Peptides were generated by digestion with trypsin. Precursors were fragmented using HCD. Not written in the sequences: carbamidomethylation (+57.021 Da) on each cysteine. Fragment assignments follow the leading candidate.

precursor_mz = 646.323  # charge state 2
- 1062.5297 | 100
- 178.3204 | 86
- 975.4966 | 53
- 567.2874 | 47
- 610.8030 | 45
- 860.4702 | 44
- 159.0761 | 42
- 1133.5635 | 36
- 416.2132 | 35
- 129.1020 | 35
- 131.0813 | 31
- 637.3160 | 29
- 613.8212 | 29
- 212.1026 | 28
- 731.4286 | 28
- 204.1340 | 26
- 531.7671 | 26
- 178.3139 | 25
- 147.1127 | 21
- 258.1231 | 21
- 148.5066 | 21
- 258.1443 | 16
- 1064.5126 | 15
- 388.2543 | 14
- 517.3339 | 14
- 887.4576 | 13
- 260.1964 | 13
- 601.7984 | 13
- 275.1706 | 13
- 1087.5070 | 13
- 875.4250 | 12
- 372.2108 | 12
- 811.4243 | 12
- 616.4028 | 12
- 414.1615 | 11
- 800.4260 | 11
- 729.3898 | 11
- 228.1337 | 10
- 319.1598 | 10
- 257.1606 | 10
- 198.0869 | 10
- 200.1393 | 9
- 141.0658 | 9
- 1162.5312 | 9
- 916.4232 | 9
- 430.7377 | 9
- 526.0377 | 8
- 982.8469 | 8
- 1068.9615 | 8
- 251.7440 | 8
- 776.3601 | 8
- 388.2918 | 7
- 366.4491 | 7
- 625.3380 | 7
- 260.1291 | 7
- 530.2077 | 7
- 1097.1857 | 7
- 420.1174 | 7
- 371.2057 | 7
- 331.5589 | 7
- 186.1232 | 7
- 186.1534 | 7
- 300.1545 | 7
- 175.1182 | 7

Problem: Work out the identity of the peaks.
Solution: y1-H2O 129.1020 | a2 131.0813 | b2-H2O 141.0658 | y1 147.1127 | b2 159.0761 | b3-H2O 212.1026 | internal EK 258.1443 | y2 260.1964 | y3 388.2918 | b5-H2O 414.1615 | y7++ 430.7377 | y4 517.3339 | y9++ 531.7671 | y10++ 567.2874 | y11-H2O++ 601.7984 | y11++ 610.8030 | y5 616.4028 | parent-H2O++ 637.3160 | y6 731.4286 | y7 860.4702 | y8 975.4966 | y9 1062.5297 | y10 1133.5635

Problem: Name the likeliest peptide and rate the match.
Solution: ASASDEDVEKLK [99%]

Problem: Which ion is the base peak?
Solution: m/z 1062.5297: y9, the last 9 residues (SDEDVEKLK), charge 1+.

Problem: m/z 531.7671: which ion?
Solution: The ion y9++ accounts for m/z 531.7671: the last 9 residues (SDEDVEKLK), charge 2+.